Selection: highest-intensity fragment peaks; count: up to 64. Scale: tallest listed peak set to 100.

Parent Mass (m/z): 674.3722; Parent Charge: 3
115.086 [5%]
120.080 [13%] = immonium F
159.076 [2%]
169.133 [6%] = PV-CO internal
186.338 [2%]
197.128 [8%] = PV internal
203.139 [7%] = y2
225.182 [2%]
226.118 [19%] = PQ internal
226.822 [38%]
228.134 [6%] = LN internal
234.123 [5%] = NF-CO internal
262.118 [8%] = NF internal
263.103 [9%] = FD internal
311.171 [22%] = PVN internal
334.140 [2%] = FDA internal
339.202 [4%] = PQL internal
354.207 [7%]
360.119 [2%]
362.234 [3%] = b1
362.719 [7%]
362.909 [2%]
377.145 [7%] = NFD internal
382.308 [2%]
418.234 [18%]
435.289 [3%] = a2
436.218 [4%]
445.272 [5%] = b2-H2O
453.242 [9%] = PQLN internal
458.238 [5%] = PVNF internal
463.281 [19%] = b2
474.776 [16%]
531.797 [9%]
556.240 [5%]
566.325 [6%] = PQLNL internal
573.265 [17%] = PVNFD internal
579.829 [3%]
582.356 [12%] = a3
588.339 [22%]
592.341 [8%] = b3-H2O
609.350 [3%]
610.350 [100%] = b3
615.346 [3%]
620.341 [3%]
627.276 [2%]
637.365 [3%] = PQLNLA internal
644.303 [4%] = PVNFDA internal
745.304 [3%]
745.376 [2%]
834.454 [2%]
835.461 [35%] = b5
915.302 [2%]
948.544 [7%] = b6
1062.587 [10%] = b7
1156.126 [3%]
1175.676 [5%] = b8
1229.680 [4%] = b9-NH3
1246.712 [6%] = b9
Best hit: (tmtpro)-GTFPQLNLAPVNFDAL
Posterior probability: 0.99
PTMs: a TMTpro tag on the N-terminus | Calculated mass: 2020.0954 Da | Mass error: -0.3 ppm | Share of listed intensity explained: 69% | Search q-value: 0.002 | Observed mass: 2020.095 Da | Cleavage: one end was not made by the enzyme

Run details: Digestion enzyme: trypsin. Acquisition was done on Orbitrap Fusion Lumos.